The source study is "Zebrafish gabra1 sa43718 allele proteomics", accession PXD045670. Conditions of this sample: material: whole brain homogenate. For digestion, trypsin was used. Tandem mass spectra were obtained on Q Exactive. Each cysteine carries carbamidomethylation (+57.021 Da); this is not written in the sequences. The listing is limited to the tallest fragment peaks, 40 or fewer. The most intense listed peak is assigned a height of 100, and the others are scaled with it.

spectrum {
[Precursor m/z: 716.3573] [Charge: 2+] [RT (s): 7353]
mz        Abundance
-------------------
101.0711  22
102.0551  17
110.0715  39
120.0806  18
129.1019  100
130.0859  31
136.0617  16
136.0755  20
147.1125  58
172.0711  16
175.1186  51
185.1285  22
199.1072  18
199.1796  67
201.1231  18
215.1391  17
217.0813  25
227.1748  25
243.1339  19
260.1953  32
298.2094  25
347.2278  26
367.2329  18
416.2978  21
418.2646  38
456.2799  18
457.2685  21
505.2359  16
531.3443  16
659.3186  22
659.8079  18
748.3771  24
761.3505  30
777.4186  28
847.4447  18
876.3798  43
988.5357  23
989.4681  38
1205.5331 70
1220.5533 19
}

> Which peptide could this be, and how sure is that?
LLSELDQQSNER
Estimated probability: 99%

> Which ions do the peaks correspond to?
m/z 1205.5331: y10
m/z 199.1796: a2
m/z 175.1186: y1
m/z 876.3798: y7
m/z 989.4681: y8
m/z 761.3505: y6
m/z 227.1748: b2
m/z 101.0711: immonium Q
m/z 659.8079: y11^2
m/z 102.0551: immonium E
m/z 505.2359: y4

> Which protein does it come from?
Double-stranded RNA-binding protein Staufen homolog 1 isoform X1 (stau1, A0AC58JQK6), residues 655 to 666.

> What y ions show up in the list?
y1, y4, y6, y7, y8, y10 and y11.

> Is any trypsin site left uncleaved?
No.

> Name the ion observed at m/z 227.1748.
m/z 227.1748 = b2; the first 2 residues (LL), charge 1+.